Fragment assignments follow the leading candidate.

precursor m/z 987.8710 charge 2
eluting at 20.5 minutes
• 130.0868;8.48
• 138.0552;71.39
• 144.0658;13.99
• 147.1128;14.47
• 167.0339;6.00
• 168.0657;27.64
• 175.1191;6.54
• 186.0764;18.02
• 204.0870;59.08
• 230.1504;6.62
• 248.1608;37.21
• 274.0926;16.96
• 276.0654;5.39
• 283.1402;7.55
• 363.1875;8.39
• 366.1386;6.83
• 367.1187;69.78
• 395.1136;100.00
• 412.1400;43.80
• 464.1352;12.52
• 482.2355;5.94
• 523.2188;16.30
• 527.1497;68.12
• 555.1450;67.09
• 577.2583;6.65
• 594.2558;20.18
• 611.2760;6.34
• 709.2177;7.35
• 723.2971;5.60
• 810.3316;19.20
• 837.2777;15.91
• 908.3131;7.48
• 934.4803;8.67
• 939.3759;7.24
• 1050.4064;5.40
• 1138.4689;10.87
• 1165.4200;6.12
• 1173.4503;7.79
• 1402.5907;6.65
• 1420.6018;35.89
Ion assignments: y1+ +K (147.1128), y2+ +T (248.1608), y3+ +D (363.1875), y4+ +C(+57.02) (523.2188), y5+ +A (594.2558), y6+ +E (723.2971), y7+ +S (810.3316), y8+ +E (939.3759), y10+ +AQ (1138.4689), y13+ +PGQ (1420.6018), b4+ (395.1136), b5+ +C(+57.02) (555.1450), b7+ +PG (709.2177), b8+ +Q (837.2777), b9+ +A (908.3131), b11+ +QE (1165.4200), y1-NH3+ (130.0868), y2-H2O+ (230.1504), y9-NH3+ (1050.4064), y13-H2O+ (1402.5907), a4+ (367.1187), a5+ (527.1497), internal C(+57.02)D (276.0654), internal PGQ (283.1402), internal GGHC(+57.02) (412.1400), internal PGQAQ (482.2355), internal PGQAQE (611.2760)
Match: C(+39.99)GGHC(+57.02)PGQAQESEAC(+57.02)DTK (confidence 70%)

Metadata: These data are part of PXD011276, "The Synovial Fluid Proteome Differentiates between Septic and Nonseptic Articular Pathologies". This sample is of Equus caballus origin. Recorded for this sample: material: synovial fluid; health: healthy; collection: post mortem, abattoir; extract: ProteoMiner low-abundance protein enrichment, on-bead tryptic digest. The digest was prepared with trypsin. Instrument: Q Exactive.